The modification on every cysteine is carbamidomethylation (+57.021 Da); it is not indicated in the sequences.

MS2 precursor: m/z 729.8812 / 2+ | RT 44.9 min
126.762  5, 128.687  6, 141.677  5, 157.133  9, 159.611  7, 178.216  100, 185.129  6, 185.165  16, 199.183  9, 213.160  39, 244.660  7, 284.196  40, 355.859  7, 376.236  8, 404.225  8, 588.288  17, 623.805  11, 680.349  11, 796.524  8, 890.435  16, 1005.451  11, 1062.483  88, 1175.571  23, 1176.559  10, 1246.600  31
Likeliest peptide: VLAIGDEK[GG]DQTR [confident]
Modified residues: a diglycine remnant of ubiquitin on K8 | Chemical formula: C60H103N19O23 | Calculated monoisotopic mass: 1457.7474 Da | Precursor error: +0.3 ppm | Explained intensity: 65% | Bonds covered: 7 of 11 | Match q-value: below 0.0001 | Protein: General transcription factor 3C polypeptide 1 (GTF3C1, Q12789) | Protein positions: 1402-1413 | Protein's organism: Homo sapiens | Observed mass: 1457.748 Da | Order taken from the database: E7-D9, Q10-R12
Peak identities:
ion	m/z
y3	404.225
y6	890.435
y7	1005.451
y8	1062.483
y9	1175.571
y9++	588.288
y10	1246.600
y10++	623.805
y11++	680.349
b2	213.160
b3	284.196
a2	185.165
int. LA-CO	157.133
int. LA	185.129

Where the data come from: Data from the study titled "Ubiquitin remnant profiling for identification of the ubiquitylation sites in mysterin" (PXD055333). Source species: Homo sapiens. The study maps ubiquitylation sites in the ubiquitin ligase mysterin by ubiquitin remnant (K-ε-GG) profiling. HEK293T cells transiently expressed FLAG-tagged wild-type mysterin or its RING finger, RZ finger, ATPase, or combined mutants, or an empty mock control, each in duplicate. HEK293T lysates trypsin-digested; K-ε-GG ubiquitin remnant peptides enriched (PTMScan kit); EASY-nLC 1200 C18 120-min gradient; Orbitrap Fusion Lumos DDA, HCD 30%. Recorded for this sample: strain: HEK293T; material: cells; genotype: mysterin RING finger mutant (H4014N) overexpression; extract: K-ε-GG ubiquitin remnant peptide enrichment. Digest: trypsin. Fragment spectra were generated by HCD and measured on Orbitrap Fusion Lumos.